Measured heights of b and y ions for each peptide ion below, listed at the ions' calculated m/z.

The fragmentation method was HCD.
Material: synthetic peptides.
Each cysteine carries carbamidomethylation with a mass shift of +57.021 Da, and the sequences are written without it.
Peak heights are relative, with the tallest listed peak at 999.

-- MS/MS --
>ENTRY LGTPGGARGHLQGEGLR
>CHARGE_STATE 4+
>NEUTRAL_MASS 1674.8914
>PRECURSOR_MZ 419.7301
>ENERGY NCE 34
(171.1128,170) (b2)
(175.1190,192) (y1)
(272.1605,18) (b3)
(288.2030,13) (y2)
(330.1772,13) (y6++)
(345.2245,150) (y3)
(386.7192,30) (y7++)
(436.5691,26) (y13+++)
(452.7410,11) (b10++)
(455.2487,16) (y8++)
(463.5725,100) (b15+++)
(468.9200,999) (y14+++)
(474.2671,34) (y4)
(502.6026,36) (y15+++)
(531.2885,365) (y5)
(597.3286,23) (y11++)
(625.8392,136) (y12++)
(654.3500,863) (y13++)
(659.3471,239) (y6)
(694.8551,41) (b15++)
(702.8763,625) (y14++)
(772.4312,59) (y7)

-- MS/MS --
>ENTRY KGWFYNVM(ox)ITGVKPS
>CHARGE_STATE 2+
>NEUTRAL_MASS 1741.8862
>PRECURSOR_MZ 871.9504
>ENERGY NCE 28
(203.1026,999) (y2)
(331.1976,604) (y3)
(521.7444,164) (b8++)
(578.2864,139) (b9++)
(588.3351,154) (y6)
(657.3210,218) (b11++)
(682.3348,188) (b5)
(819.4291,176) (b14++)
(895.4461,287) (b7)
(1042.4814,143) (b8)
(1061.5659,174) (y10)
(1155.5656,194) (b9)
(1256.6133,205) (b10)
(1313.6348,412) (b11)
(1412.7031,996) (b12)

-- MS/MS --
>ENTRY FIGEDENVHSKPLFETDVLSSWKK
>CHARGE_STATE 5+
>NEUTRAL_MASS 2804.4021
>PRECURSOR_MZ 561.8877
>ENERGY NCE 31
(147.1128,200) (y1)
(261.1598,299) (b2)
(274.6632,38) (y4++)
(275.2078,163) (y2)
(318.1792,107) (y5++)
(318.1812,107) (b3)
(374.7213,146) (y6++)
(424.2554,35) (y7++)
(461.2871,93) (y3)
(517.2802,74) (y13+++)
(532.2928,65) (y9++)
(548.3191,240) (y4)
(581.6177,28) (b15+++)
(634.6755,76) (y16+++)
(635.3511,999) (y5)
(667.6983,30) (y17+++)
(670.3483,82) (y11++)
(677.3253,56) (b12++)
(705.7126,63) (y18+++)
(724.3600,34) (b19+++)
(748.4352,444) (y6)
(748.7268,64) (y19+++)
(775.4167,189) (y13++)
(782.3814,27) (b21+++)
(787.0692,417) (y20+++)
(807.4016,37) (b14++)
(839.4642,55) (y14++)
(847.5036,142) (y7)
(849.0905,81) (y22+++)
(882.9802,56) (y15++)
(951.5096,115) (y16++)
(962.5306,120) (y8)
(979.9601,26) (b17++)
(1063.5782,170) (y9)
(1192.6208,72) (y10)
(1339.6892,31) (y11)
(1549.8260,24) (y13)

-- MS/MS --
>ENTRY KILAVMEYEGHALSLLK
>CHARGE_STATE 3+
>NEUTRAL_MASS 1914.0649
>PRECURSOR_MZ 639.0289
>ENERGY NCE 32
(147.1128,840) (y1)
(187.1441,95) (y3++)
(242.1863,316) (b2)
(260.1969,244) (y2)
(355.2704,92) (b3)
(391.2502,91) (y7++)
(460.3130,90) (y4)
(525.3759,231) (b5)
(565.8138,346) (y10++)
(573.3970,86) (y5)
(644.4341,369) (y6)
(656.4164,104) (b6)
(671.8448,112) (b12++)
(695.8554,672) (y12++)
(745.3896,433) (y13++)
(771.9029,111) (b14++)
(780.9081,455) (y14++)
(785.4590,203) (b7)
(837.4502,999) (y15++)
(838.5145,569) (y8)
(893.9922,221) (y16++)
(967.5571,406) (y9)
(1130.6205,451) (y10)
(1134.5863,81) (b10)
(1259.6631,317) (y11)
(1390.7035,338) (y12)

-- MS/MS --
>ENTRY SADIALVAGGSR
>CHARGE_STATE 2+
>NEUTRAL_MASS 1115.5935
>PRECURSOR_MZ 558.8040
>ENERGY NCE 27
(159.0764,135) (b2)
(175.1190,18) (y1)
(262.1510,19) (y2)
(273.6534,2) (y6++)
(274.1034,648) (b3)
(319.1725,59) (y3)
(330.1954,3) (y7++)
(365.7140,2) (y8++)
(376.1939,411) (y4)
(387.1874,180) (b4)
(422.2560,8) (y9++)
(447.2310,626) (y5)
(458.2245,298) (b5)
(546.2994,710) (y6)
(571.3086,154) (b6)
(659.3835,734) (y7)
(670.3770,62) (b7)
(730.4206,999) (y8)
(741.4141,28) (b8)
(798.4356,6) (b9)
(843.5047,131) (y9)
(958.5316,167) (y10)
(1029.5687,3) (y11)

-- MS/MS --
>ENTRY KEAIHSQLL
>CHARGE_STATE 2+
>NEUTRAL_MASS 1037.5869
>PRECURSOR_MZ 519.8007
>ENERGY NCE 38
(132.1019,444) (y1)
(245.1860,594) (y2)
(258.1448,191) (b2)
(290.1661,620) (b5++)
(329.1819,320) (b3)
(333.6821,833) (b6++)
(373.2445,30) (y3)
(397.7114,676) (b7++)
(442.2660,439) (b4)
(454.2534,58) (b8++)
(579.3250,999) (b5)
(597.3355,428) (y5)
(710.4196,44) (y6)
(781.4567,97) (y7)
(794.4155,579) (b7)
(907.4996,96) (b8)
(910.4993,130) (y8)

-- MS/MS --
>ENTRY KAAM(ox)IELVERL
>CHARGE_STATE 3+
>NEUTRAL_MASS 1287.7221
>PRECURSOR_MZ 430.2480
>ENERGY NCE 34
(132.1019,93) (y1)
(200.1394,16) (b2)
(209.6096,141) (b4++)
(258.6606,74) (y4++)
(266.1516,11) (b5++)
(271.1765,275) (b3)
(288.2030,183) (y2)
(315.2027,15) (y5++)
(330.6729,41) (b6++)
(387.2149,2) (b7++)
(417.2456,614) (y3)
(418.2119,438) (b4)
(516.3140,999) (y4)
(531.2960,428) (b5)
(579.3210,11) (b10++)
(629.3981,789) (y5)
(660.3385,173) (b6)
(758.4407,102) (y6)
(773.4226,48) (b7)
(871.5247,9) (y7)